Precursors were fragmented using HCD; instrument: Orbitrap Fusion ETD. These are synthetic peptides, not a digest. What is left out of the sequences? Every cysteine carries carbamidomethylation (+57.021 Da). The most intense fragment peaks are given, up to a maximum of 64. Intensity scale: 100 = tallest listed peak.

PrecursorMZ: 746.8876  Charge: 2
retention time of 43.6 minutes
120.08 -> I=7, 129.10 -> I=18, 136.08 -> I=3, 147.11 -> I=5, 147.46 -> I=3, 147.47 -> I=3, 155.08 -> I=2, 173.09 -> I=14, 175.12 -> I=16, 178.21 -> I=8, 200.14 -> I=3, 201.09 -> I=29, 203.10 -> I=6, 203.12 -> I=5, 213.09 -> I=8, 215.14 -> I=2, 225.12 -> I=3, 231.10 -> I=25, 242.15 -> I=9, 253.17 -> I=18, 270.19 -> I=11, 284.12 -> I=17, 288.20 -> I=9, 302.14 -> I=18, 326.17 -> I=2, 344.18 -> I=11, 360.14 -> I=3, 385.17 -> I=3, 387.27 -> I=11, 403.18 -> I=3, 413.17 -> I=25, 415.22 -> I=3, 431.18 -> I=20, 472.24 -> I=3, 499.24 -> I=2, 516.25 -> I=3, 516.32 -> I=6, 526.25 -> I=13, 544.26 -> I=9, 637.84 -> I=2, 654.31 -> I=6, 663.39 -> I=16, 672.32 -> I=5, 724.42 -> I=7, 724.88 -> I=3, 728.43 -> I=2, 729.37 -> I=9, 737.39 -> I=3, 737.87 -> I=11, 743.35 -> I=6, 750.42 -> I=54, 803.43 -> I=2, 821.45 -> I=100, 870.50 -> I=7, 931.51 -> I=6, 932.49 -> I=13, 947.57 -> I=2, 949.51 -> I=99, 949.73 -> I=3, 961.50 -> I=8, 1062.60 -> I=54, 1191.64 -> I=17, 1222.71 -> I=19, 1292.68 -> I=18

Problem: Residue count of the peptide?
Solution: Residues: 13.

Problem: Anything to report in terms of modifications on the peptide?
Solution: None.

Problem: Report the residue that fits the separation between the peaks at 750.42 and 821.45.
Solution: Between the peaks lies a gap of 71.03, matching alanine (A), for which the residue mass is 71.04.

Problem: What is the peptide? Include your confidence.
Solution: {"AETELQASFREVL": "98%"}

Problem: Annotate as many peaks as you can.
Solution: 120.08 is imm F, 173.09 is a2, 201.09 is b2, 203.10 is internal-ET-CO, 213.09 is internal-ET-H2O, 231.10 is internal-ET, 242.15 is internal-LQ, 284.12 is b3-H2O, 302.14 is b3, 326.17 is internal-TEL-H2O, 344.18 is internal-TEL, 360.14 is internal-ETE, 403.18 is a4, 413.17 is b4-H2O, 431.18 is b4, 472.24 is internal-TELQ, 526.25 is b5-H2O, 544.26 is b5, 637.84 is y11-H2O^2+, 654.31 is b6-H2O, 663.39 is y5, 672.32 is b6, 737.87 is p-H2O^2+, 743.35 is b7, 750.42 is y6, 821.45 is y7, 931.51 is y8-H2O, 932.49 is y8-NH3, 949.51 is y8, 1062.60 is y9, 1191.64 is y10, 1292.68 is y11

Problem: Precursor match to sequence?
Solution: Using the theoretical m/z of 746.8857, one obtains an error of +2.5 ppm.

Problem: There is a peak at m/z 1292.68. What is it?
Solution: The peak at m/z 1292.68 is the ion y11, which here means the last 11 residues (TELQASFREVL), charge 1+.

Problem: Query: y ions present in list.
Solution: y5, y6, y7, y8, y9, y10 and y11.

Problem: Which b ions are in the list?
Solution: b2, b3, b4, b5, b6 and b7.